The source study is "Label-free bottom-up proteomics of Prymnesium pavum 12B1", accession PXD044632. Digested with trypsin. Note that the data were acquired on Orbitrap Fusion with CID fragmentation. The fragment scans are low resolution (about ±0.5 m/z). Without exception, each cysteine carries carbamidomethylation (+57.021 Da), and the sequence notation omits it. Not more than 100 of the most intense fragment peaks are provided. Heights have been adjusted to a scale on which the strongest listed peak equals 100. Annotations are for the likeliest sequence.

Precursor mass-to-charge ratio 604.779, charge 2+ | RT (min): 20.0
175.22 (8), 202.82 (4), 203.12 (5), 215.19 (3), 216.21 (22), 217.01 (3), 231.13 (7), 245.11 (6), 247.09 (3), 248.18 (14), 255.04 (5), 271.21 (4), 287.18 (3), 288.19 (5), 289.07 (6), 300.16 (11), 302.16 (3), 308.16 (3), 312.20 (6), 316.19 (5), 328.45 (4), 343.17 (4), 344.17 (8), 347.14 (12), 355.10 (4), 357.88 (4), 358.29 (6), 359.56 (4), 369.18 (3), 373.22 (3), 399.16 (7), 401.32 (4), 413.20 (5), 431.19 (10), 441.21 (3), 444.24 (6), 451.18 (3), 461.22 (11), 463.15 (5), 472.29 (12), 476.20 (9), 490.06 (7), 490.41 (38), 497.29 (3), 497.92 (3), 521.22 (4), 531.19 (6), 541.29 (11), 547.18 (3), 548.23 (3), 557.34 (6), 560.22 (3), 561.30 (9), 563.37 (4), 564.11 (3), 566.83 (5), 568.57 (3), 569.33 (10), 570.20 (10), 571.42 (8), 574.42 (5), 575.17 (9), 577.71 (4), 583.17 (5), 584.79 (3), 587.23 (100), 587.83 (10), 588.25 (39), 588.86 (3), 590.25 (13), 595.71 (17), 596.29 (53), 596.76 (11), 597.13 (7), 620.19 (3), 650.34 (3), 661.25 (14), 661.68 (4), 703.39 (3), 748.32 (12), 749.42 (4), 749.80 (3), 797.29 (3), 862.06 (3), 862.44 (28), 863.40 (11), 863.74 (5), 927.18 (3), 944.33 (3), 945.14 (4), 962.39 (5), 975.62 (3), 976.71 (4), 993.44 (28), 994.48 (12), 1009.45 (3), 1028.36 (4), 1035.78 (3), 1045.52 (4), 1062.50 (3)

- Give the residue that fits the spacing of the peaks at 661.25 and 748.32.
  Observed difference: 87.07. Matching residue: serine (S). Residue mass: 87.03.

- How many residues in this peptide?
  Residues: 11.

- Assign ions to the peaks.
  m/z 248.18: y2 +TK
m/z 476.20: y4 +EV
m/z 590.25: y5 +N
m/z 661.25: y6 +A
m/z 748.32: y7 +S
m/z 993.44: y9 +MN
m/z 216.21: b2 +TN
m/z 461.22: b4 +MN
m/z 548.23: b5 +S
m/z 1062.50: b10
m/z 231.13: y2-NH3
m/z 444.24: b4-NH3
m/z 531.19: b5-NH3
m/z 944.33: b9-NH3
m/z 347.14: b3 or y3
m/z 862.44: y8 or b8
m/z 595.71: parent-H2O²⁺
m/z 749.42: y7 13C
m/z 994.48: y9 13C

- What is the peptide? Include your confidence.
  TNMNSANEVTK (confidence 0.99)

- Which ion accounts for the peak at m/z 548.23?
  m/z 548.23 is labelled b5, which refers to the first 5 residues (TNMNS), charge 1+.

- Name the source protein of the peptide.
  Uncharacterized protein (AB1Y20_016282, A0AB34IFQ1), residues 48 to 58.